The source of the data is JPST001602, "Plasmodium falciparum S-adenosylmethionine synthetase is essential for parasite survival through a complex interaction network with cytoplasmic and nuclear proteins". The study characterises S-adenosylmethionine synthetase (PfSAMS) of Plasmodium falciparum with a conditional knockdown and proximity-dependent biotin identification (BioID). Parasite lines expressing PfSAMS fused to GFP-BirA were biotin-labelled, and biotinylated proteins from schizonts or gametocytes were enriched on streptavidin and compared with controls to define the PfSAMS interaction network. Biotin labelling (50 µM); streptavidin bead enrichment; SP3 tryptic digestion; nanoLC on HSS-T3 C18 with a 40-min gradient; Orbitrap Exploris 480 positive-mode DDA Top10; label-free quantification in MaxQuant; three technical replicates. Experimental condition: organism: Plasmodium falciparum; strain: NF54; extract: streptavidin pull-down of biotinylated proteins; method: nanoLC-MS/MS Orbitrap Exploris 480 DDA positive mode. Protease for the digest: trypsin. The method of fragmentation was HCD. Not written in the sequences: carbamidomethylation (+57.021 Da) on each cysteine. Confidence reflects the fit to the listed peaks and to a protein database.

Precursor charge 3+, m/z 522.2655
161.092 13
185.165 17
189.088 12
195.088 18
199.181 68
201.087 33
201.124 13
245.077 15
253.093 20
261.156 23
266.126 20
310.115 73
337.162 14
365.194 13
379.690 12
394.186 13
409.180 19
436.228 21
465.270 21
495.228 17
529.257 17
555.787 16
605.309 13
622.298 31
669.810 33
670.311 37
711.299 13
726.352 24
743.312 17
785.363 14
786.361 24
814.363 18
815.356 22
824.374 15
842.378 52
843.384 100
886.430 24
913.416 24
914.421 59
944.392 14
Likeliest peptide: IIDETEHVVHMNK
Confidence: 0.90
PTMs: none | Precursor error: +2.0 ppm | Matched intensity: 20% | Bond coverage: 4 of 12 | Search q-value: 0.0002 | Observed mass: 1563.775 Da | Order not shown by the fragments: D3-V9, H10-M11, N12-K13
Annotated peaks:
y2: 261.156
y4: 529.257
y11 2+: 669.810
y12 2+: 726.352
a2: 199.181
y11 2+ M+1: 670.311